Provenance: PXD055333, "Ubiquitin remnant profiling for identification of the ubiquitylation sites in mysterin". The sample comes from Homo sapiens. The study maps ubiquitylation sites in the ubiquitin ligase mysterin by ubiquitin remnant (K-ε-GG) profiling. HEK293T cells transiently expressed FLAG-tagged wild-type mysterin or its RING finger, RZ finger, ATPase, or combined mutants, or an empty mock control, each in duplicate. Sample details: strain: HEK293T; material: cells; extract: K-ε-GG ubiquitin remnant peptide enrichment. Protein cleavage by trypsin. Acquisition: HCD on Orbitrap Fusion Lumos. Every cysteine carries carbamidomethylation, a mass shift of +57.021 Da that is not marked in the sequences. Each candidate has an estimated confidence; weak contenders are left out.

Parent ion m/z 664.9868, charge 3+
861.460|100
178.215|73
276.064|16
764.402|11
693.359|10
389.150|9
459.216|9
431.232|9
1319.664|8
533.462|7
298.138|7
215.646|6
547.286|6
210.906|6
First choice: DCLADVDTK[GG]PAYQNLR
Confidence: high
Modifications: a diglycine remnant of ubiquitin on K9
Calculated monoisotopic mass: 1991.9371 Da
Matched intensity: 62%
Cleavages seen: 6 of 15
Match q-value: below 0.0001
Order not shown by the fragments: D1-C2, A4-V6, D7-K9, Y12-R16
Peak labels:
861.460|100 [y7+]
178.215|73 [unknown]
276.064|16 [b2+]
764.402|11 [y6+]
693.359|10 [y5+]
389.150|9 [b3+]
459.216|9 [internal DTK[GG]]
431.232|9 [y7++]
1319.664|8 [y10+]
533.462|7 [unknown]
298.138|7 [unknown]
215.646|6 [unknown]
547.286|6 [unknown]
210.906|6 [unknown]